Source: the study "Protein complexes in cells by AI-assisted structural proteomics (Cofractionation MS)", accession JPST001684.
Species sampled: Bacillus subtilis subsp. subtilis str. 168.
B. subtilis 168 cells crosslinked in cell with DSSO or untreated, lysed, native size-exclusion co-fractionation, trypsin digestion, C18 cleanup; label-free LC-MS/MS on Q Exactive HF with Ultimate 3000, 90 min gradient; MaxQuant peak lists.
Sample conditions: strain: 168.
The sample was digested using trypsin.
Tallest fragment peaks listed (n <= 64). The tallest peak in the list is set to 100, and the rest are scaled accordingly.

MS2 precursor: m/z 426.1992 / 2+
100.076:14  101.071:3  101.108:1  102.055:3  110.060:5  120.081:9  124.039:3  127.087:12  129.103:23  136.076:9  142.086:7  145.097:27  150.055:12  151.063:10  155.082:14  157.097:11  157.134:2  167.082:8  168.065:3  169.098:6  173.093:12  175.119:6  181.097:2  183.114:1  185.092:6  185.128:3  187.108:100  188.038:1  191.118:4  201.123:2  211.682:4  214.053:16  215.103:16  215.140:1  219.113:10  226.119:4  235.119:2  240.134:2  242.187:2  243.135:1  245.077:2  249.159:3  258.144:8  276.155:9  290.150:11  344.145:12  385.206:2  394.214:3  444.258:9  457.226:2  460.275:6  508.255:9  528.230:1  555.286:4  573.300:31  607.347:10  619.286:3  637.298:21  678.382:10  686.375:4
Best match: DVESM(ox)VR
Match confidence: moderate
Not ruled out: -
Neutral mass: 850.384 Da
What each peak is: immonium E (102.055), y(1) (175.119), a(2) (187.108), b(2) (215.103), b(3) (344.145), y(4)-CH4SO (444.258), y(4) (508.255), y(5)-CH4SO (573.300), y(5)-H2O (619.286), y(5) (637.298)